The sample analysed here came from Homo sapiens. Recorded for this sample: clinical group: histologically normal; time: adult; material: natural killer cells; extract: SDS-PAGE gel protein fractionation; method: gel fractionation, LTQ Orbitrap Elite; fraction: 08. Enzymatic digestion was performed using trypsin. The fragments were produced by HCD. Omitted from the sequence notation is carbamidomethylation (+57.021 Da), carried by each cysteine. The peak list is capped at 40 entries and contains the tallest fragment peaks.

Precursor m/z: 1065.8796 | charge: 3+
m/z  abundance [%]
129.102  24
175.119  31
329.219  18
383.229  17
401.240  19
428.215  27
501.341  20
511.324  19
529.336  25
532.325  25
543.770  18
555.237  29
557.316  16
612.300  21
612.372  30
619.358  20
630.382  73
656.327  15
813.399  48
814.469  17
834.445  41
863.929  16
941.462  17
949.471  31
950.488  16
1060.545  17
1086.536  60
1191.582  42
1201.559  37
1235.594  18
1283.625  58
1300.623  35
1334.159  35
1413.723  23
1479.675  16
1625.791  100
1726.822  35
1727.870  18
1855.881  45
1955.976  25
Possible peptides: {"KTVSLTPSPTTQVETPDLVDHDNTSPLFR": 0.99}
Elemental formula: C139H223N37O49
Bonds covered: 17 of 28
From protein: Tyrosine-protein phosphatase non-receptor type 12 (PTPN12, Q05209)
Position in protein: 564-592
Precursor neutral mass: 3194.617 Da
Order taken from the database: K1-V3, S4-L5, P7-S8, P9-T11, Q12-V13, P16-D17, N23-T24, P26-F28
Matched peaks:
  175.119 y1+
  329.219 b3+
  401.240 int. TVSL
  428.215 int. PTTQ
  501.341 a5+
  511.324 b5-H2O+
  529.336 b5+
  532.325 y4+
  543.770 y9++
  557.316 b11++
  612.300 int. PSPTTQ
  612.372 b6-H2O+
  619.358 y5+
  630.382 b6+
  656.327 int. PTTQVE
  813.399 y14++
  814.469 b8+
  834.445 y7+
  863.929 y15++
  949.471 y8+
  1086.536 y9+
  1191.582 y21++
  1201.559 y10+
  1283.625 y23++
  1300.623 y11+
  1334.159 y24++
  1413.723 y12+
  1625.791 y14+
  1726.822 y15+
  1855.881 y16+